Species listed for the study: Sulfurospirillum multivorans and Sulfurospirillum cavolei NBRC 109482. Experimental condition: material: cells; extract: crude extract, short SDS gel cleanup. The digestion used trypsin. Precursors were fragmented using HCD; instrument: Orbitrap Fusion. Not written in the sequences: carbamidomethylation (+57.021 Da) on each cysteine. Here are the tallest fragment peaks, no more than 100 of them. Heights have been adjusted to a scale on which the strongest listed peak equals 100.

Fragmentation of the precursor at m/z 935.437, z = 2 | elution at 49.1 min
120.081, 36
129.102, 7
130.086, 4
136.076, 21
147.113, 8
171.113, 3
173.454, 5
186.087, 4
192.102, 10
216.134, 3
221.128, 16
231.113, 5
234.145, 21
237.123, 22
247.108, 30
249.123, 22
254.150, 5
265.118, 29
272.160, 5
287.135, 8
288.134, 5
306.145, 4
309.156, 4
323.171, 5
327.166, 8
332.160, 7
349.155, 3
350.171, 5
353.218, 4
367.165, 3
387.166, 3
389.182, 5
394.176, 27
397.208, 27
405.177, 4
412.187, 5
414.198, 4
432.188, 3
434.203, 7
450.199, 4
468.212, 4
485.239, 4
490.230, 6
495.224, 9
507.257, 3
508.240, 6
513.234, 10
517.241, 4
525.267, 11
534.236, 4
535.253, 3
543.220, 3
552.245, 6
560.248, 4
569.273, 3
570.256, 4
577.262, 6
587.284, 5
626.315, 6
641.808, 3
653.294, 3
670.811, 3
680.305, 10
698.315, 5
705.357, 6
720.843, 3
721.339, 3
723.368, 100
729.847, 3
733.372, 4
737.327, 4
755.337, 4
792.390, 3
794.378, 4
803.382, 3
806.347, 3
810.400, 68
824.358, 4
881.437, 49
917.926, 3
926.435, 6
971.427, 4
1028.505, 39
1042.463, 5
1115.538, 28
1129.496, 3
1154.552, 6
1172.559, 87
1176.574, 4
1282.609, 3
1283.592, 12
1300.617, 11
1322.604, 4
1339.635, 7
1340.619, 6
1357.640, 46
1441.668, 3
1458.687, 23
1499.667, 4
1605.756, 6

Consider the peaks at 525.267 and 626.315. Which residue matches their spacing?
The match is threonine (T): gap 101.048, residue mass 101.048.

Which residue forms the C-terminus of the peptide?
That is lysine (K).

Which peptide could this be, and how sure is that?
YTFTGQGSFASPTQYSK (0.99)

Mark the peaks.
120.081 is imm(F); 129.102 is y1-H2O+; 130.086 is y1-NH3+; 136.076 is imm(Y); 147.113 is y1+; 186.087 is int. GQ; 216.134 is y2-H2O+; 221.128 is int. TF-CO; 231.113 is int. TF-H2O; 234.145 is y2+; 237.123 is a2+; 247.108 is b2-H2O+; 249.123 is int. TF; 265.118 is b2+; 287.135 is int. TGQ; 288.134 is int. FTG-H2O; 306.145 is int. FTG; 309.156 is int. PTQ-H2O; 327.166 is int. PTQ; 332.160 is int. TFT-H2O; 350.171 is int. TFT; 394.176 is b3-H2O+; 397.208 is y3+; 412.187 is b3+; 414.198 is int. SPTQ; 434.203 is int. FTGQ; 485.239 is a4+; 490.230 is int. PTQY; 495.224 is b4-H2O+; 507.257 is y4-H2O+; 508.240 is y4-NH3+; 513.234 is b4+; 525.267 is y4+; 552.245 is b5-H2O+; 570.256 is b5+; 577.262 is int. PTQYS; 626.315 is y5+; 641.808 is y12-H2O++; 670.811 is y13-NH3++; 680.305 is b6-H2O+; 698.315 is b6+; 705.357 is y6-H2O+; 720.843 is y14-H2O++; 721.339 is y14-NH3++; 723.368 is y6+; 729.847 is y14++; 737.327 is b7-H2O+; 755.337 is b7+; 792.390 is y7-H2O+; 794.378 is y15-H2O++; 803.382 is y15++; 810.400 is y7+; 824.358 is b8-H2O+; 881.437 is y8+; 926.435 is precursor-H2O++; 971.427 is b9-H2O+; 1028.505 is y9+; 1042.463 is b10-H2O+; 1115.538 is y10+; 1129.496 is b11-H2O+; 1154.552 is y11-H2O+; 1172.559 is y11+; 1282.609 is y12-H2O+; 1283.592 is y12-NH3+; 1300.617 is y12+; 1339.635 is y13-H2O+; 1340.619 is y13-NH3+; 1357.640 is y13+; 1441.668 is y14-NH3+; 1458.687 is y14+; 1605.756 is y15+

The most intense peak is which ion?
At m/z 723.368 the ion is y6+, which denotes the last 6 residues (PTQYSK), charge 1+.

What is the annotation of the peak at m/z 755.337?
The identity of the m/z 755.337 peak is b7+: the first 7 residues (YTFTGQG), charge 1+.

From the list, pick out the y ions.
y1, y2, y3, y4, y5, y6, y7, y8, y9, y10, y11, y12, y13, y14 and y15.